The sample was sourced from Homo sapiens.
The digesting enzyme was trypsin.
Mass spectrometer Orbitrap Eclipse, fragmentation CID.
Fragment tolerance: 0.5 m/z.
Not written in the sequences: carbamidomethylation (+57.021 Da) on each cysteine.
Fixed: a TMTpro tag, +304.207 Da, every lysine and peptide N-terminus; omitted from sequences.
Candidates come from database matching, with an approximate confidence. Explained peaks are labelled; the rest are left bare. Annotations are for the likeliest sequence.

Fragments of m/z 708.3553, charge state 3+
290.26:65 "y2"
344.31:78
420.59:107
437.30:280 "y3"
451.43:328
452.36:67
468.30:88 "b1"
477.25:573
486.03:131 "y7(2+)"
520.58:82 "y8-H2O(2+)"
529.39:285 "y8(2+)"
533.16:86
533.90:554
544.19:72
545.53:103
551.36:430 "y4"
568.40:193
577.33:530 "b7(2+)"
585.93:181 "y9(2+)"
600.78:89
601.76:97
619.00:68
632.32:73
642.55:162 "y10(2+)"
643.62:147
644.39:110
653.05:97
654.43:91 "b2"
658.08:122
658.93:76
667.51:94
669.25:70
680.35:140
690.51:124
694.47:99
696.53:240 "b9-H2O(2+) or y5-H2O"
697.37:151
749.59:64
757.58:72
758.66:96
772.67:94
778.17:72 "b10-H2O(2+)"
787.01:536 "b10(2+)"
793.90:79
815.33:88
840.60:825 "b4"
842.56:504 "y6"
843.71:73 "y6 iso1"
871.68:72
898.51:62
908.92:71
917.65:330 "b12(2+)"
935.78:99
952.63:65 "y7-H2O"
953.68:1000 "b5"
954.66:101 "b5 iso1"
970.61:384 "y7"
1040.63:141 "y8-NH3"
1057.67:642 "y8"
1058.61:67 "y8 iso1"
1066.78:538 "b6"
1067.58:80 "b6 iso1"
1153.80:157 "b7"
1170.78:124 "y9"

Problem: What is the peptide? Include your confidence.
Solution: YWGEIISQQYNFDR
Chance of being right: 99%

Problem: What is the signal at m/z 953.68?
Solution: The signal at m/z 953.68 is annotated b5: the first 5 residues (YWGEI), charge 1+.

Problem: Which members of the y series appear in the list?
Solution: y2, y3, y4, y6, y7, y8, y9 and y10.

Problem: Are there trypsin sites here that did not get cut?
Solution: The peptide contains none.